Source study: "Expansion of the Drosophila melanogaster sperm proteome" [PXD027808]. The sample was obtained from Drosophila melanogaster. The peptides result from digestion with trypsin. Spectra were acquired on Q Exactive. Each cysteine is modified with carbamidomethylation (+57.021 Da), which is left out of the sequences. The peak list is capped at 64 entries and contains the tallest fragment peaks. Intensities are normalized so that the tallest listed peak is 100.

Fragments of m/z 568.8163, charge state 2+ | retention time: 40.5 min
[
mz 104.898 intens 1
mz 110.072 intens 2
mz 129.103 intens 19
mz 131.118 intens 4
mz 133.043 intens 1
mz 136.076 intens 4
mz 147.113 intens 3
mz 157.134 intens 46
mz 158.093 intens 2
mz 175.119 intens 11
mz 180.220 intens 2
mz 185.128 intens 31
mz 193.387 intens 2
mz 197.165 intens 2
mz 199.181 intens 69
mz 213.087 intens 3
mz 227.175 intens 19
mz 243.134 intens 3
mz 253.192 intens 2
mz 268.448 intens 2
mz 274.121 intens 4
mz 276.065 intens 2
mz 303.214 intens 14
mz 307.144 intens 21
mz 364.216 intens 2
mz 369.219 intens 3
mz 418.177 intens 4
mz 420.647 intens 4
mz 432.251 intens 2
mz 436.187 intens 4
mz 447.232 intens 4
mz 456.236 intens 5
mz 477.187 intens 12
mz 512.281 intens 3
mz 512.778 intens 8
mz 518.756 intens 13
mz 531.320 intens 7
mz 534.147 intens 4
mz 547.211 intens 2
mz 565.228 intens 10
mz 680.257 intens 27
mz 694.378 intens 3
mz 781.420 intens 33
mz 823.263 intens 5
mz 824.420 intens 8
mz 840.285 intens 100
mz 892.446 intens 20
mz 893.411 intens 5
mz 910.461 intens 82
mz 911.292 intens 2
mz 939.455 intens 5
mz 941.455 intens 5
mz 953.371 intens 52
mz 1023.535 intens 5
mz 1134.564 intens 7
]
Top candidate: IIESYVEKR, 99%
Mods: none
Molecular formula: C51H85N13O16
Share of listed intensity explained: 38%
Bonds covered: 8 of 8
Protein: Male fertility factor kl3 (kl-3, A8Y5B7)
Protein's organism: Drosophila melanogaster
Residues the ladder does not order: none
Annotation:
[
mz 104.898 intens 1 = none
mz 110.072 intens 2 = none
mz 129.103 intens 19 = none
mz 131.118 intens 4 = none
mz 133.043 intens 1 = none
mz 136.076 intens 4 = immonium Y
mz 147.113 intens 3 = none
mz 157.134 intens 46 = none
mz 158.093 intens 2 = y1-NH3
mz 175.119 intens 11 = y1
mz 180.220 intens 2 = none
mz 185.128 intens 31 = none
mz 193.387 intens 2 = none
mz 197.165 intens 2 = none
mz 199.181 intens 69 = a2
mz 213.087 intens 3 = none
mz 227.175 intens 19 = b2
mz 243.134 intens 3 = none
mz 253.192 intens 2 = none
mz 268.448 intens 2 = none
mz 274.121 intens 4 = none
mz 276.065 intens 2 = none
mz 303.214 intens 14 = y2
mz 307.144 intens 21 = none
mz 364.216 intens 2 = none
mz 369.219 intens 3 = none
mz 418.177 intens 4 = none
mz 420.647 intens 4 = none
mz 432.251 intens 2 = y3
mz 436.187 intens 4 = none
mz 447.232 intens 4 = none
mz 456.236 intens 5 = none
mz 477.187 intens 12 = none
mz 512.281 intens 3 = y8(2+)
mz 512.778 intens 8 = none
mz 518.756 intens 13 = none
mz 531.320 intens 7 = y4
mz 534.147 intens 4 = none
mz 547.211 intens 2 = none
mz 565.228 intens 10 = none
mz 680.257 intens 27 = none
mz 694.378 intens 3 = y5
mz 781.420 intens 33 = y6
mz 823.263 intens 5 = none
mz 824.420 intens 8 = none
mz 840.285 intens 100 = none
mz 892.446 intens 20 = y7-H2O
mz 893.411 intens 5 = none
mz 910.461 intens 82 = y7
mz 911.292 intens 2 = none
mz 939.455 intens 5 = none
mz 941.455 intens 5 = none
mz 953.371 intens 52 = none
mz 1023.535 intens 5 = y8
mz 1134.564 intens 7 = none
]
Likely also present: ALICDEECK, 2+, precursor 569.25. Ions: y1 at 147.113 | b2 at 185.128 | y2 at 307.144 | y3 at 436.187 | y4 at 565.228 | y5 at 680.257 | y6 at 840.285 | y7 at 953.371